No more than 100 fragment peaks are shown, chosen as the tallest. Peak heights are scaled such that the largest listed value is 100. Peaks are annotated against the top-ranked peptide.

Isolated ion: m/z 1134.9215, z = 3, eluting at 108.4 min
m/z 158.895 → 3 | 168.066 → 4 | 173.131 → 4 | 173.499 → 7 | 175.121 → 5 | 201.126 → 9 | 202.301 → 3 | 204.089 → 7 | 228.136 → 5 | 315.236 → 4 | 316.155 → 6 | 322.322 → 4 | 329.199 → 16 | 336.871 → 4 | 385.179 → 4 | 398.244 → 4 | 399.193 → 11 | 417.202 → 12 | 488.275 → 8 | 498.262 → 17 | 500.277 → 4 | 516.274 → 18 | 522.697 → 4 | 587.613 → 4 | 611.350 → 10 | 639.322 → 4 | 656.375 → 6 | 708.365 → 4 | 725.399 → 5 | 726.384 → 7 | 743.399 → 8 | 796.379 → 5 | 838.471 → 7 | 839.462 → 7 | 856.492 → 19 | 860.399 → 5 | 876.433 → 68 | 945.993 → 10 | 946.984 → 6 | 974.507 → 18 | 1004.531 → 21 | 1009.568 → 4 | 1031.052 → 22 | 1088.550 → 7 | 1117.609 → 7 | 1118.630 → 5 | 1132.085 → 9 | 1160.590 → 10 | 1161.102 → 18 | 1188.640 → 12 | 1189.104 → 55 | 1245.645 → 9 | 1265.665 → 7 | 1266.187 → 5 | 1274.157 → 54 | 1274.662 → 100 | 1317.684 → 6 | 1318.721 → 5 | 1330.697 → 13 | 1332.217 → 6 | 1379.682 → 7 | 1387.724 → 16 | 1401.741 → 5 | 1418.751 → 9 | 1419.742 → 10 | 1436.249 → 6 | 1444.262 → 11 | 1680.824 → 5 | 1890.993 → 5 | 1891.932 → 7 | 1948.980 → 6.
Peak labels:
ion	m/z
y1	175.121
y3	329.199
y8	876.433
y9	1004.531
y10	1117.609
y11	1188.640
y12	1317.684
y13	1418.751
y15	1680.824
y17	1890.993
y17^2	945.993
y18^2	974.507
y19^2	1031.052
y20^2	1088.550
y21^2	1132.085
y22^2	1160.590
y23^2	1189.104
y24^2	1245.645
y25^2	1274.157
y26^2	1330.697
y27^2	1387.724
y28^2	1444.262
b2	201.126
b4	417.202
b5	516.274
b7	743.399
b8	856.492
y13-NH3	1401.741
y25-NH3^2	1265.665
b4-H2O	399.193
b5-H2O	498.262
b6-H2O	611.350
b7-H2O	725.399
b7-NH3	726.384
b8-H2O	838.471
b8-NH3	839.462
b10-NH3	1009.568
a2	173.131
a5	488.275
internal-IN	228.136
internal-TDV	316.155
internal-INIG	398.244
y22^2 13C	1161.102
y25^2 13C	1274.662
Suggested sequence: SITDVINIGIGGSDLGPLM[Dioxidation]VTEALKPYSAEGPR (85%)
Modifications: dioxidation on M19 | Elemental formula: C148H244N38O51S | Monoisotopic mass: 3401.7388 Da | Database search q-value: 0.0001 | Residues whose order the peaks leave open: S1-I2, T3-D4, P17-L18, M19-V20, P26-E30, G31-P32

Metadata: The sample was prepared from Sus scrofa. Recorded for this sample: material: small intestinal submucosa; treatment: decellularized (commercial). Proteins were digested with trypsin. Measured on Orbitrap Fusion.